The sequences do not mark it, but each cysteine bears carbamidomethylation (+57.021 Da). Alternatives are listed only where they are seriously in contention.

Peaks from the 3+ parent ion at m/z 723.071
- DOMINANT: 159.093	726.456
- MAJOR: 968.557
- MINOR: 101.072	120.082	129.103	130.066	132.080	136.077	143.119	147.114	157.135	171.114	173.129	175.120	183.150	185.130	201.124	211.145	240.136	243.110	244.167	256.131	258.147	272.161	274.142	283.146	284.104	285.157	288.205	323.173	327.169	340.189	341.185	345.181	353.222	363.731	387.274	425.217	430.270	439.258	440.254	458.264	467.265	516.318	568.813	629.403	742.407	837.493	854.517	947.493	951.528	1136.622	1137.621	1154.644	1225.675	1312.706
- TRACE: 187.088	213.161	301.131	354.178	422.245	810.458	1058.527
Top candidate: IASSVIGGGLSAWNQPIEVIR - 99%
Elemental formula: C97H159N27O29; Calculated mass: 2166.1797 Da; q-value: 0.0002; Taxon: Candida albicans
What each peak is:
101.072: immonium Q
143.119: internal-IG-CO
157.135: a2
159.093: immonium W
171.114: internal-IG
173.129: internal-LS-CO
175.120: y1
183.150: internal-PI-CO
185.130: b2
201.124: internal-LS
211.145: internal-PI
213.161: internal-VI
240.136: internal-GLS-H2O
243.110: internal-NQ
244.167: a3
256.131: internal-SSV-H2O
258.147: internal-GLS
272.161: b3
274.142: internal-SSV
285.157: internal-IGGG
288.205: y2
301.131: internal-WN
340.189: internal-PIE
341.185: b4-H2O
345.181: internal-ASSV
363.731: y6 2+
387.274: y3
430.270: a5
439.258: internal-PIEV
440.254: b5-H2O
458.264: b5
516.318: y4
568.813: y9-H2O 2+
629.403: y5
726.456: y6
742.407: b9
837.493: b10-H2O
854.517: y7
951.528: y8-NH3
968.557: y8
1136.622: y9-H2O
1137.621: y9-NH3
1154.644: y9
1225.675: y10
1312.706: y11

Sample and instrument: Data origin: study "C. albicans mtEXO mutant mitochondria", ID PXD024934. The sample was taken from Candida albicans. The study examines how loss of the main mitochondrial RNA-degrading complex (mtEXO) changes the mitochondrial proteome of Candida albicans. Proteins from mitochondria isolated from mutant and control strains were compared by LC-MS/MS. Isolated mitochondria; filter-aided sample preparation with trypsin digestion on 30 kDa spin filters; LC-MS/MS on an LTQ Orbitrap Elite. Sample details: material: isolated mitochondria; extract: FASP trypsin digest. Protease used: trypsin. Run on LTQ Orbitrap Elite, fragmented with HCD.